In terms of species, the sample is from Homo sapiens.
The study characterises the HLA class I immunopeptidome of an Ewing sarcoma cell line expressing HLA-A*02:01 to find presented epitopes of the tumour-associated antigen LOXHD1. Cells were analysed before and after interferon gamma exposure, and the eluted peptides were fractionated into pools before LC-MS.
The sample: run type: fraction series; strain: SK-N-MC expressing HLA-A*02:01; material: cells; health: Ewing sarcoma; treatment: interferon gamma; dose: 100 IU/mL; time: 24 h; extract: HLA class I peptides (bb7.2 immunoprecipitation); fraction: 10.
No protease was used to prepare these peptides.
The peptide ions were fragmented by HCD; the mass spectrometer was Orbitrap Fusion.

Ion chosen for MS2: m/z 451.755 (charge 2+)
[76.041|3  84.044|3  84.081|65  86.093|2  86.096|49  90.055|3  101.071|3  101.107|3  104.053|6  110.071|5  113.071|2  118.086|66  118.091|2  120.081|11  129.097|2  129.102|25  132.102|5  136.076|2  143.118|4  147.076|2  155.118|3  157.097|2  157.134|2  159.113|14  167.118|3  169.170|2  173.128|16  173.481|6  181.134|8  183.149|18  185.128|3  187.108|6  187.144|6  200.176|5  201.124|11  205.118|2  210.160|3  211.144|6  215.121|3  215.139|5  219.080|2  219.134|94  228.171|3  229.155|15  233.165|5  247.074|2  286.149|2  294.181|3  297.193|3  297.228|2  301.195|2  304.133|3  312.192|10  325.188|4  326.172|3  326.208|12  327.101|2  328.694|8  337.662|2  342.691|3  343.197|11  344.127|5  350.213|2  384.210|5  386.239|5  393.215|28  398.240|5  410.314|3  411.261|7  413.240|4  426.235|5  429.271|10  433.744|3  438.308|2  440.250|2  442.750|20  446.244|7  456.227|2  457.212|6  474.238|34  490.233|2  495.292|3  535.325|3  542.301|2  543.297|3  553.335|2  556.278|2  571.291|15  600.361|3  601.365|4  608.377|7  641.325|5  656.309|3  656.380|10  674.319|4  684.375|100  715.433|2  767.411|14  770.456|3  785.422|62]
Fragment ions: 84.081 K-NH3 immonium, 86.096 L/I immonium, 101.107 a1+, 104.053 M immonium, 118.086 y1+, 187.144 internal IT-CO, 200.176 a2+, 201.124 y2-H2O+, 210.160 b2-H2O+, 211.144 b2-NH3+, 215.139 internal IT, 219.080 internal DM-CO, 219.134 y2+, 228.171 b2+, 247.074 internal DM, 286.149 b5++, 294.181 internal PIT-H2O, 312.192 internal PIT, 325.188 b3-H2O+, 326.172 b3-NH3+, 342.691 b6++, 343.197 b3+, 344.127 internal DMP, 384.210 b7-H2O++, 393.215 b7++, 411.261 y4-H2O+, 429.271 y4+, 442.750 precursor-H2O++, 446.244 a4+, 456.227 b4-H2O+, 457.212 b4-NH3+, 474.238 b4+, 542.301 y5-H2O+, 543.297 a5+, 571.291 b5+, 656.380 a6+, 684.375 b6+, 767.411 b7-H2O+, 785.422 b7+
Top hit: KVDMPITV (prob. 0.98)
Theoretical neutral mass: 901.4943 Da | From protein: Transcriptional regulator QRICH1 (QRICH1, Q2TAL8) | Protein positions: 249-256 | Species: Homo sapiens | Observed mass: 901.495 Da